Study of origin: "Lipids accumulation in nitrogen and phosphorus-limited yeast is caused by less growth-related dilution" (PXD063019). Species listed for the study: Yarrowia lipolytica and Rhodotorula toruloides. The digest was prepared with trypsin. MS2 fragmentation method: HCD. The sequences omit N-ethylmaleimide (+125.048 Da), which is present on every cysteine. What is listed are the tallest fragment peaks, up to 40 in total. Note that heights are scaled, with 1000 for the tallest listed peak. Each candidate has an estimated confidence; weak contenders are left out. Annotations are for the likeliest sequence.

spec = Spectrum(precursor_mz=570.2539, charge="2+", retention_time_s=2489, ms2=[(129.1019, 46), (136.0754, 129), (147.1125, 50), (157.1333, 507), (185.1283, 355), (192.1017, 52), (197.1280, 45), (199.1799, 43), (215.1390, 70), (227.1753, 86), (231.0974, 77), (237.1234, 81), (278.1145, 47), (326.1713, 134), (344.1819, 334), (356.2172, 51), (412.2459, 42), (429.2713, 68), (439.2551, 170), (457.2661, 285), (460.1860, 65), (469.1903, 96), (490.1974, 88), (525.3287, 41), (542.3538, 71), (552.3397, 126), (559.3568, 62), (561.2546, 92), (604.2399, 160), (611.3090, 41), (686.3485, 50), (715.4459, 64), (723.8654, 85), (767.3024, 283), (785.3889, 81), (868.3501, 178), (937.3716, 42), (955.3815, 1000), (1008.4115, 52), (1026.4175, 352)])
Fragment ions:
955.3815: y7
157.1333: a2
185.1283: b2
1026.4175: y8
767.3024: y5
868.3501: y6
604.2399: y4
136.0754: Imm-Y
469.1903: y7-H2O++
561.2546: precursor-H2O++
490.1974: y3
1008.4115: y8-H2O
147.1125: y1
278.1145: internal YN
129.1019: y1-H2O
937.3716: y7-H2O
Candidates:
1. LASTYNCDK [99%]
Modified residues: only the fixed ones | Calculated monoisotopic mass: 1138.4965 Da | Matched intensity: 61% | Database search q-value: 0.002 | Observed mass: 1138.493 Da | Cleavage: one end was not made by the enzyme